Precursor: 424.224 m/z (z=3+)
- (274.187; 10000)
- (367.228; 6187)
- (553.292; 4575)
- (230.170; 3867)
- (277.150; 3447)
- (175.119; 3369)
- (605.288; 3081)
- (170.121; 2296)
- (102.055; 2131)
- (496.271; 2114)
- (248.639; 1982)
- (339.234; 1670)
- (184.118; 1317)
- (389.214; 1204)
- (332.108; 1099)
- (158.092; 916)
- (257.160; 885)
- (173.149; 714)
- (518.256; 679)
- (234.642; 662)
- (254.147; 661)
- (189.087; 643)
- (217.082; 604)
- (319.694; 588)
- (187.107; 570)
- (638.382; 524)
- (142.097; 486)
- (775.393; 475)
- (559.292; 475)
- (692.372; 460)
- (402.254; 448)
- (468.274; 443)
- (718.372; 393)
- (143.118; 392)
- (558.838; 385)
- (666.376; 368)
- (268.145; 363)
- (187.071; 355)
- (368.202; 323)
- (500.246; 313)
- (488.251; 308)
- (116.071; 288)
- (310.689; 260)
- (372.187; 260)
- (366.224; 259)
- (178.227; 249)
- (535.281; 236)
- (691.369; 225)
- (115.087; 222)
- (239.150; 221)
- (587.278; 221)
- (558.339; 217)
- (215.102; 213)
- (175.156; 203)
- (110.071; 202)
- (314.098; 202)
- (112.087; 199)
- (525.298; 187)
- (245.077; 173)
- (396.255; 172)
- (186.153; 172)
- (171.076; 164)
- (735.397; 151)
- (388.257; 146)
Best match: (+229.16)-HEGLSEDVR
Probability correct: 99%
Could also be: none close
PTMs: a TMT 6/10/11-plex tag on the N-terminus
Chemical formula: C50[13C]4H88N15[15N]O19
Bonds covered: 8 of 8
Protein: BRCA1-A complex subunit RAP80 (Uimc1, Q5PQK4)
Position in protein: 346-354
Organism: Rattus norvegicus
Precursor neutral mass: 1269.650 Da
Assigned peaks:
  102.055 imm E
  110.071 imm H
  112.087 imm R-NH3
  158.092 y1-NH3
  175.119 y1
  184.118 b1(2+)
  187.071 int EG
  187.107 int DV-CO
  189.087 int SE-CO
  215.102 int DV
  217.082 int SE
  230.170 intact tag
  245.077 int ED
  248.639 b2(2+)
  257.160 y2-NH3
  268.145 b3-H2O(2+)
  274.187 y2
  277.150 b3(2+)
  314.098 int SED-H2O
  332.108 int SED
  339.234 a1
  367.228 b1
  368.202 b5-H2O(2+)
  372.187 y3-NH3
  389.214 y3
  468.274 a2
  496.271 b2
  500.246 y4-H2O
  518.256 y4
  525.298 a3
  535.281 b3-H2O
  553.292 b3
  587.278 y5-H2O
  605.288 y5
  638.382 a4
  666.376 b4
  718.372 y6
  735.397 b5-H2O
  775.393 y7

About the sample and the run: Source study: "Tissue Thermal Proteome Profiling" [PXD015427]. Organism of origin: Rattus norvegicus. Enzyme: trypsin. Acquisition: HCD on Q Exactive.